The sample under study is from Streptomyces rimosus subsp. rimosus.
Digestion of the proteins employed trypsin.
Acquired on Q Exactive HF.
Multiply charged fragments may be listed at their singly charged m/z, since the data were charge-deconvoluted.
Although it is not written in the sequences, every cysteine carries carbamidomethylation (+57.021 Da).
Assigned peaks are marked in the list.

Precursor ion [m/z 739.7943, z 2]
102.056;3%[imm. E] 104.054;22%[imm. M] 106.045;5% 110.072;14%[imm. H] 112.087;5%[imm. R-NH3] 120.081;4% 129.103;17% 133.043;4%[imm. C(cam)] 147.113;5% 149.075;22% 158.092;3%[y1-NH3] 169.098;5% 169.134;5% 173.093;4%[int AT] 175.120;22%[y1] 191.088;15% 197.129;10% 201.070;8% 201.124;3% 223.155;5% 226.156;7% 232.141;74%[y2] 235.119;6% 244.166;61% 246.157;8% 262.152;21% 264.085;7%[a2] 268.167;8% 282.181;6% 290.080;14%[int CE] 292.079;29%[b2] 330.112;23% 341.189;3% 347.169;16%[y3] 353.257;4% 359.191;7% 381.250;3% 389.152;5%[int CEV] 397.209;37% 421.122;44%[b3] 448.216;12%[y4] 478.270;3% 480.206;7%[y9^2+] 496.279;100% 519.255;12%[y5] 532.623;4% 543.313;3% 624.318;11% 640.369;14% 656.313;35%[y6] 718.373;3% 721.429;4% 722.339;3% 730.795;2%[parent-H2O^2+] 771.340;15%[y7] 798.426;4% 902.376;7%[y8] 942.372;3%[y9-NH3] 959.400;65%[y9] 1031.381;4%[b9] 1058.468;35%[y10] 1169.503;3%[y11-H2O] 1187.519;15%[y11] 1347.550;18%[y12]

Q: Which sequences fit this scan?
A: MCEVGMDHATN[+0.9840]GR
Estimated probability: 0.99

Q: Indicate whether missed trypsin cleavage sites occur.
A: Missed cleavages: none.

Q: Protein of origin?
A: D-lactate dehydrogenase (cytochrome) (SRIMR7_04535, A0ABY3YUR1), residues 956 to 968.